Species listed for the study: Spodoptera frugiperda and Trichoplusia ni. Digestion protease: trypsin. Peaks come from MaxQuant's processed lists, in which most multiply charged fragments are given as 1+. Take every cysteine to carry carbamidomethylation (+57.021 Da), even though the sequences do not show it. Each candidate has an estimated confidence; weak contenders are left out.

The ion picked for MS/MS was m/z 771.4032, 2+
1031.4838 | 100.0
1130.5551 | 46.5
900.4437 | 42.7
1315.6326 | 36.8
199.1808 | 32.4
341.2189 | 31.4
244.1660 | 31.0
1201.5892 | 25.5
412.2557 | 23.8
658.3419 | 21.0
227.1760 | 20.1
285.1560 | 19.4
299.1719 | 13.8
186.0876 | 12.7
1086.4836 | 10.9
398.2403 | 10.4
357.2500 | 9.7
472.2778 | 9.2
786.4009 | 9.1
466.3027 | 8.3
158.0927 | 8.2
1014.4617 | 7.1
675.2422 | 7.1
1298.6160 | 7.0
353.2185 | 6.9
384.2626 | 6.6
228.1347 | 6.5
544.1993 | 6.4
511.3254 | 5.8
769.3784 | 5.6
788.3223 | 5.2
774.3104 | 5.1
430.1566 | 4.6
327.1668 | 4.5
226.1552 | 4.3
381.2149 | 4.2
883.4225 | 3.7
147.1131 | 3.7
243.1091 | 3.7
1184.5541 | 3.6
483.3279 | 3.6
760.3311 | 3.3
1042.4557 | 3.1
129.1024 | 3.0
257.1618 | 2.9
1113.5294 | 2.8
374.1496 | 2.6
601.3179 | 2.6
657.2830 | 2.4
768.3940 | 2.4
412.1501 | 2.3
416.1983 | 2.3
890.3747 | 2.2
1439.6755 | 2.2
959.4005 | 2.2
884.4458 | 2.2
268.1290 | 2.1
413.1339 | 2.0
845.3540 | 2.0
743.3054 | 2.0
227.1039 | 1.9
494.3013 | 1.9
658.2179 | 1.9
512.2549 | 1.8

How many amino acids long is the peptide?
Its length is 14 residues.

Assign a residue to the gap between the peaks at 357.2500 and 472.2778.
A difference of 115.0278 is observed; it matches aspartate (D), residue mass 115.0269.

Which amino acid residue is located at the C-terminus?
That is lysine (K).

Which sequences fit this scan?
LLNAVMNQGEDLPK, 0.99

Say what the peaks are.
1031.4838 is y9, 1130.5551 is y10, 900.4437 is y8, 1315.6326 is y12, 199.1808 is a2, 341.2189 is b3, 244.1660 is y2, 1201.5892 is y11, 412.2557 is b4, 658.3419 is y6, 227.1760 is b2, 285.1560 is internal NAV, 299.1719 is internal LNA, 186.0876 is internal NA, 398.2403 is internal LNAV, 357.2500 is y3, 472.2778 is y4, 786.4009 is y7, 158.0927 is internal NA-28, 1014.4617 is y9-17, 384.2626 is a4, 228.1347 is internal LN, 511.3254 is b5, 769.3784 is y7-17, 430.1566 is internal QGED, 226.1552 is y2-18, 883.4225 is y8-17, 147.1131 is y1, 243.1091 is internal NQ, 1184.5541 is y11-17, 483.3279 is a5, 129.1024 is y1-18, 1113.5294 is y10-17, 374.1496 is internal MNQ, 601.3179 is y5, 768.3940 is y7-18, 416.1983 is internal NAVM, 494.3013 is b5-17